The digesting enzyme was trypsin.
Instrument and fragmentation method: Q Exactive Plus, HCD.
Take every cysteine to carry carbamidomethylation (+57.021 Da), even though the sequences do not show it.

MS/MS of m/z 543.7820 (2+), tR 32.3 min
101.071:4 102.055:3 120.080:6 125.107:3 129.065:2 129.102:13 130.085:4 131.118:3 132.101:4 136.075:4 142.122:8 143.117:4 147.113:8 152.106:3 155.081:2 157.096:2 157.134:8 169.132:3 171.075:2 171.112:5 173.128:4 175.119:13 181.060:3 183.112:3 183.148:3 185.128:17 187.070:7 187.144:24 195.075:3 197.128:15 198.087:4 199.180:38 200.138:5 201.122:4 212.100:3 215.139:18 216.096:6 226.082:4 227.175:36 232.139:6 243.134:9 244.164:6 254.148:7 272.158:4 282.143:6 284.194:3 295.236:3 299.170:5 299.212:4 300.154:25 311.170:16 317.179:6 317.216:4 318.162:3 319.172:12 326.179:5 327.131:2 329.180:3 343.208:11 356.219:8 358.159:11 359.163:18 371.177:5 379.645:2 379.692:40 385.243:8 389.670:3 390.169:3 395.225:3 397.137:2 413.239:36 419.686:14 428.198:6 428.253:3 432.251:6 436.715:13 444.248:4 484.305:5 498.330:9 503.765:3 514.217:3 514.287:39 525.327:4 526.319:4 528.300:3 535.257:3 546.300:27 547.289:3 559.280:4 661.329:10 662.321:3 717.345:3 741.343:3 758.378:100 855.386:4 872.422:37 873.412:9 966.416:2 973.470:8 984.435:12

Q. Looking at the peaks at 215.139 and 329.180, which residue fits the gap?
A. The difference is 114.041, which corresponds to asparagine (N), residue mass 114.043.

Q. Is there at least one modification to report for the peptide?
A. No, there is none to report.

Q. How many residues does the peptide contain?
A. 10 residues.

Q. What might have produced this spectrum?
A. LTNPDNLSGR
Confidence: 99%

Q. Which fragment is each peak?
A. y(7) = 758.38, y(7)^2+ = 379.69, y(8) = 872.42, y(5) = 546.30, a(2) = 187.14, b(2) = 215.14, b(3)-H2O = 311.17, b(2)-H2O = 197.13, y(8)^2+ = 436.72, y(1) = 175.12, y(3) = 319.17, y(6) = 661.33, y(9) = 973.47, y(2) = 232.14, y(8)-NH3^2+ = 428.20, y(4) = 432.25, y(7)-NH3^2+ = 371.18, b(3) = 329.18, internal NPD = 327.13

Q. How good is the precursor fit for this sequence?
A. Calculated m/z 543.7805 implies an error of +2.7 ppm.

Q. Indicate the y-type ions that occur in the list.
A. y1, y2, y3, y4, y5, y6, y7, y8 and y9.